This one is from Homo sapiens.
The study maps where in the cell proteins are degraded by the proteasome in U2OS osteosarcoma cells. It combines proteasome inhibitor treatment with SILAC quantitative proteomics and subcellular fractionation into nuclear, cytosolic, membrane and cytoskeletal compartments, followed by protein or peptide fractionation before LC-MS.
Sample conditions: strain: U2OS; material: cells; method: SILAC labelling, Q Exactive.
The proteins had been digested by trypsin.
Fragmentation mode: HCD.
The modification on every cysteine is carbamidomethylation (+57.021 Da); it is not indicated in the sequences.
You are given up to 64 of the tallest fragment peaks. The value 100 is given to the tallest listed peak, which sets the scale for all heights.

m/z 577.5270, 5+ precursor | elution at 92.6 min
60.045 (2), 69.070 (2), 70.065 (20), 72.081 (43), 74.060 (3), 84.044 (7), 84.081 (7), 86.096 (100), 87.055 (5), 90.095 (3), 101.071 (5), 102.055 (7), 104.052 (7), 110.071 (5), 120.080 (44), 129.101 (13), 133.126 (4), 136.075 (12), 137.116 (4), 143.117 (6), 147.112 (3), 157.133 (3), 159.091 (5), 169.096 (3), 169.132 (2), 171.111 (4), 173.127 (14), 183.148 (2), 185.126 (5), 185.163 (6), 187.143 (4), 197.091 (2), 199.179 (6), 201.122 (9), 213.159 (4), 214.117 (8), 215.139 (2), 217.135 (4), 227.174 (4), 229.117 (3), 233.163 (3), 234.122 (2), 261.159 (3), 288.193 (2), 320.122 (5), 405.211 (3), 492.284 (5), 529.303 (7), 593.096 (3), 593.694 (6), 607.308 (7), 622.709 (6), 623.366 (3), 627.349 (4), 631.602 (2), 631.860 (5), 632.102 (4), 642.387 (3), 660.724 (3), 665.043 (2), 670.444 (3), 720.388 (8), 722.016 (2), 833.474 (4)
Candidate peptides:
1. VNFPENGFLSPDKLSLLEKLLPERK (prob. 90%)
Calculated monoisotopic mass: 2882.5906 Da
Error: +2.8 ppm
Explained intensity: 68%
Protein: DnaJ homolog subfamily A member 1 (DNAJA1, P31689)
Protein positions: 326-350
Organism: Homo sapiens
Observed mass: 2882.599 Da
Explained peaks:
60.045 2 immonium S
69.070 2 n/a
70.065 20 immonium P
72.081 43 immonium V
74.060 3 y1++
84.044 7 immonium E-H2O
84.081 7 immonium K-NH3
86.096 100 immonium L/I
87.055 5 immonium N
90.095 3 n/a
101.071 5 n/a
102.055 7 immonium E
104.052 7 n/a
110.071 5 n/a
120.080 44 immonium F
129.101 13 y1-H2O
133.126 4 n/a
136.075 12 n/a
137.116 4 n/a
143.117 6 n/a
147.112 3 y1
157.133 3 n/a
159.091 5 n/a
169.096 3 n/a
169.132 2 n/a
171.111 4 n/a
173.127 14 int(LS-CO)
183.148 2 n/a
185.126 5 n/a
185.163 6 n/a
187.143 4 n/a
197.091 2 b2-NH3
199.179 6 int(LL-CO)
201.122 9 int(LS)
213.159 4 n/a
214.117 8 b2
215.139 2 n/a
217.135 4 n/a
227.174 4 int(LL)
229.117 3 n/a
233.163 3 int(FL-CO)
234.122 2 n/a
261.159 3 int(FL)
288.193 2 n/a
320.122 5 n/a
405.211 3 int(GFLS)
492.284 5 n/a
529.303 7 y4
593.096 3 n/a
593.694 6 y15+++
607.308 7 n/a
622.709 6 y16+++
623.366 3 n/a
627.349 4 n/a
631.602 2 n/a
631.860 5 n/a
632.102 4 n/a
642.387 3 y5
660.724 3 n/a
665.043 2 n/a
670.444 3 n/a
720.388 8 n/a
722.016 2 n/a
833.474 4 n/a